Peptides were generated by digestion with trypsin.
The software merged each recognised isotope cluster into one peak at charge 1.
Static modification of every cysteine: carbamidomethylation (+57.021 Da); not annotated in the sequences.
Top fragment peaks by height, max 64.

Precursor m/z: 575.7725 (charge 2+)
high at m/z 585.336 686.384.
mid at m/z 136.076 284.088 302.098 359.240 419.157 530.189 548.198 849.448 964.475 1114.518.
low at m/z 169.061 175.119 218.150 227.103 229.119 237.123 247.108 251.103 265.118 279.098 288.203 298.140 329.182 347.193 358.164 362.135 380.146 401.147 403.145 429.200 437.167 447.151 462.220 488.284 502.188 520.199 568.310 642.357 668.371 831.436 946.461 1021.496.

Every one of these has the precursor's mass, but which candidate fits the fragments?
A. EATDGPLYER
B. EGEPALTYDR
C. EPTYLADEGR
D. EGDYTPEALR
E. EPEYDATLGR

D = EGDYTPEALR.

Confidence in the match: 99%
Fragment assignments: imm Y 136.08, b2-H2O 169.06, y1 175.12, int PE 227.10, int YT-CO 237.12, int YT-H2O 247.11, int DY-CO 251.10, int YT 265.12, int DY 279.10, b3-H2O 284.09, y2 288.20, int PEA 298.14, b3 302.10, y3 359.24, int DYT-H2O 362.14, int DYT 380.15, int GDYT 437.17, b4-H2O 447.15, y4 488.28, b5-H2O 548.20, y5-NH3 568.31, y5 585.34, y6-H2O 668.37, y6 686.38, y7-H2O 831.44, y7 849.45, y8-H2O 946.46, y8 964.48, y9 1021.50